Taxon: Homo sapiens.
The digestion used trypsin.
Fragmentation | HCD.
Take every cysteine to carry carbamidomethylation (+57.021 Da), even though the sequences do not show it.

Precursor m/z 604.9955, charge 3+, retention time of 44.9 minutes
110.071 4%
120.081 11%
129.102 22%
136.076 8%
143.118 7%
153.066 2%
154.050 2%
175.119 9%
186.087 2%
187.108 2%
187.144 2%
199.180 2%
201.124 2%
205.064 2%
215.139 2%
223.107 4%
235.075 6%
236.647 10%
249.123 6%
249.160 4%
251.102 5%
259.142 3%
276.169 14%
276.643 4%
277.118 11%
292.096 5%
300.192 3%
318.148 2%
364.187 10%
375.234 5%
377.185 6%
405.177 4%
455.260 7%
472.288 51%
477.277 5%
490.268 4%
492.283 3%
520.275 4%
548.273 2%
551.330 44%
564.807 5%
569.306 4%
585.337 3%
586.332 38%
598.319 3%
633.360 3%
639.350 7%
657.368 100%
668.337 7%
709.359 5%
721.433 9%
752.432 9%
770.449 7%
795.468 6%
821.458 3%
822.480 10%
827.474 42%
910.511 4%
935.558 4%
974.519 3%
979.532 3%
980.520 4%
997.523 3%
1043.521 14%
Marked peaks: 175.119 -> y1 +R, 375.234 -> y3 +VT, 472.288 -> y4 +P, 236.647 -> y4 2+, 586.332 -> y5 +N, 657.368 -> y6 +A, 770.449 -> y7 +I, 827.474 -> y8 +G, 974.519 -> y9 +M[+15.9949], 276.169 -> b2 +FK, 639.350 -> b5 +SYL, 752.432 -> b6 +L, 1043.521 -> b9 +SM[+15.9949]G, 455.260 -> y4-NH3, 569.306 -> y5-NH3, 910.511 -> y9-CH4SO, 259.142 -> b2-NH3, 821.458 -> b7-H2O, 186.087 -> internal-AN, 201.124 -> internal-LS, 205.064 -> internal-M[+15.9949]G, 223.107 -> internal-SY-CO, 235.075 -> internal-SM[+15.9949], 251.102 -> internal-SY, 292.096 -> internal-SM[+15.9949]G, 318.148 -> internal-M[+15.9949]GI, 364.187 -> internal-SYL, 405.177 -> internal-LSM[+15.9949]G, 492.283 -> internal-KSYL, 120.081 -> F immonium, 136.076 -> Y immonium
Proposed sequence: FKSYLLSM[+15.9949]GIANPVTR (prob. 98%)
Formula: C82H133N21O23S; Calculated monoisotopic mass: 1811.9604 Da; Mass error: +2.4 ppm; Observed mass: 1811.965 Da